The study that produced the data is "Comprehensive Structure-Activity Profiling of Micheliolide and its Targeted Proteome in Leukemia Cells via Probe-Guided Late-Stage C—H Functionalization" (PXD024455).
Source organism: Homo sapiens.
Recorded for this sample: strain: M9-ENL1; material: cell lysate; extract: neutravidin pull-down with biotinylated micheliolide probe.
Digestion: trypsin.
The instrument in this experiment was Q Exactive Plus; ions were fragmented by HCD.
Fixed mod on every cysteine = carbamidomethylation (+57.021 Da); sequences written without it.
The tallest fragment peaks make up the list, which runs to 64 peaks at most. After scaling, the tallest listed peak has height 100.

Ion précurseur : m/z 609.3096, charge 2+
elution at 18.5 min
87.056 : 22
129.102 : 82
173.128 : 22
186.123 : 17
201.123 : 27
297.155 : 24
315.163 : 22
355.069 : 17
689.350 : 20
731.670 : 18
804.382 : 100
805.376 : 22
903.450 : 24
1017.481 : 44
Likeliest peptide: VTNVDEEKQR
Match probability: 90%
PTMs: none | Calculated monoisotopic mass: 1216.6048 Da | Matched intensity: 66% | Bond coverage: 4 of 9 | Source protein: Protein RRP5 homolog (PDCD11, Q14690) | Location: 783-792 | Organism: Homo sapiens | Observed mass: 1216.605 Da | Residues whose order the peaks leave open: V1-T2, E6-R10
Ions assigned:
- immonium N, 87.06
- a2, 173.13
- b2, 201.12
- b3-H2O, 297.16
- b3, 315.16
- y5, 689.35
- y6, 804.38
- y7, 903.45
- y8, 1017.48